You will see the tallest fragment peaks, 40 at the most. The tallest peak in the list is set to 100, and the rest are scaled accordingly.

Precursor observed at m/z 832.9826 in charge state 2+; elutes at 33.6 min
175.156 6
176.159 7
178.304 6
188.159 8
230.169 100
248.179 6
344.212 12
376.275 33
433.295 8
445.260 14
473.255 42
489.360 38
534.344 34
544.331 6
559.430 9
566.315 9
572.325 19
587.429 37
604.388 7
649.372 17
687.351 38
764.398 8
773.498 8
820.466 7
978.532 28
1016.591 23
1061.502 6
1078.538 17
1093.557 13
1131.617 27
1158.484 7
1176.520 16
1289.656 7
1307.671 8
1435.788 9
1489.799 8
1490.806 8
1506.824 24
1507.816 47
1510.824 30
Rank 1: [TMT6plex]-K[TMT6plex]WQDDTGK[TMT6plex] [0.99]
Modifications: a TMT 6/10/11-plex tag on the N-terminus, a TMT 6/10/11-plex tag on K1 and a TMT 6/10/11-plex tag on K8; Mass error: +0.3 ppm; Share of listed intensity explained: 43%; Bond coverage: 6 of 7; Precursor neutral mass: 1663.951 Da
Peaks accounted for: intact tag 230.169, y1 376.275, y2 433.295, y3 534.344, a1 559.430, b5²⁺ 566.315, b1 587.429, y4 649.372, y5 764.398, b4 1016.591, y7-NH3 1061.502, y7 1078.538, b5 1131.617

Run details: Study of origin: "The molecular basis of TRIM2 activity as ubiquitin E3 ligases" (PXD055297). The study's record names Homo sapiens and Mus musculus. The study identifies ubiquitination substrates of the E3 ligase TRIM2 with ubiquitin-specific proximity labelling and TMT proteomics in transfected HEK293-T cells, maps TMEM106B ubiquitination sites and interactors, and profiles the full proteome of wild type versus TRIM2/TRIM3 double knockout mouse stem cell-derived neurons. The sample: method: TMT isobaric labelling, high pH reversed-phase fractionation, nanoLC-MS/MS DDA; fraction: fraction 3. The protease here was trypsin. Ions fragmented via HCD.